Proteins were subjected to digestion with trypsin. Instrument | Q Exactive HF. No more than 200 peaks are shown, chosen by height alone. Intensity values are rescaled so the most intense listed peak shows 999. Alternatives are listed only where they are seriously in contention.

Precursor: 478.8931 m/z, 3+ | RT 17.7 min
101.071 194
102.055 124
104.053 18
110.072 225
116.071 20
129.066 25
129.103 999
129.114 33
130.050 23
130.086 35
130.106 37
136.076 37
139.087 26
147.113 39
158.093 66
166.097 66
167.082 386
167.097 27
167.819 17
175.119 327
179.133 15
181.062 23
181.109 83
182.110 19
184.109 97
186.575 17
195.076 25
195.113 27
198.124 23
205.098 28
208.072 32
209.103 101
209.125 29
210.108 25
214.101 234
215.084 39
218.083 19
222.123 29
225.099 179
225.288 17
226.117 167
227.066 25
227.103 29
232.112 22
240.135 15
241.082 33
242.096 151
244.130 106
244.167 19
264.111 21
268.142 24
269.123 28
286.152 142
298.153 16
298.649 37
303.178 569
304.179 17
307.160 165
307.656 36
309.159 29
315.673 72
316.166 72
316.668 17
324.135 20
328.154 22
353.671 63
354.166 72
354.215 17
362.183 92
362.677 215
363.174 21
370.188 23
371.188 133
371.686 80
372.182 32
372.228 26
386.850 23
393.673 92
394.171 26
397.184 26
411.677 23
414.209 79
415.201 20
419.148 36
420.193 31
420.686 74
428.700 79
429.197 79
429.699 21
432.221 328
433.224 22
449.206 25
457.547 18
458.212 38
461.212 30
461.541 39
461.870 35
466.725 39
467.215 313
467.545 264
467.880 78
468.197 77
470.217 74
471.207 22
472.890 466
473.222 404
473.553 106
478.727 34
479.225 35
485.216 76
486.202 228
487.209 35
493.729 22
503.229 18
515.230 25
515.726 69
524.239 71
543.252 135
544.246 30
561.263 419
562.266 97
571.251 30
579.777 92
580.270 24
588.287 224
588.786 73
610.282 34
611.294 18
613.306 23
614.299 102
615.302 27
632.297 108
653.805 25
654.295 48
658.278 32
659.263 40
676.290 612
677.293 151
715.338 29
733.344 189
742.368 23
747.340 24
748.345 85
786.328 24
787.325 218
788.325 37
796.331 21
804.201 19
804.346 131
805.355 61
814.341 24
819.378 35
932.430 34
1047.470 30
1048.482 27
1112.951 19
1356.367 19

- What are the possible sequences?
  1. QMKDKQDEEQR (0.99)

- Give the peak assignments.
  a1 101.071; imm. E 102.055; imm. M 104.053; imm. R 129.114; y1-NH3 158.093; y1 175.119; a2 232.112; b2-H2O 242.096; internal KD 244.130; y2-NH3 286.152; y2 303.178; y2 isotope 304.179; b5-H2O²⁺ 307.160; b5²⁺ 316.166; b5²⁺ isotope 316.668; b3-H2O 370.188; b6-H2O²⁺ 371.188; b6-H2O²⁺ isotope 371.686; y6-H2O²⁺ 393.673; y3-H2O 414.209; b7-H2O²⁺ 428.700; b7-NH3²⁺ 429.197; b7-NH3²⁺ isotope 429.699; y3 432.221; y3 isotope 433.224; y7-NH3²⁺ 458.212; y7²⁺ 466.725; precursor-H2O³⁺ 472.890; precursor-H2O³⁺ isotope 473.222; precursor-H2O³⁺ 2nd isotope 473.553; b4-H2O 485.216; b4-NH3 486.202; b4-NH3 isotope 487.209; b4 503.229; y8-H2O²⁺ 515.230; y8-NH3²⁺ 515.726; y8²⁺ 524.239; y4-H2O 543.252; y4 561.263; y4 isotope 562.266; y9-NH3²⁺ 579.777; y9²⁺ 588.287; y9²⁺ isotope 588.786; b5-NH3 614.299; b5-NH3 isotope 615.302; y10²⁺ 653.805; y5-H2O 658.278; y5-NH3 659.263; y5 676.290; y5 isotope 677.293; y6-NH3 787.325; y6-NH3 isotope 788.325; y6 804.346; y6 isotope 805.355; y8 1047.470; y8 isotope 1048.482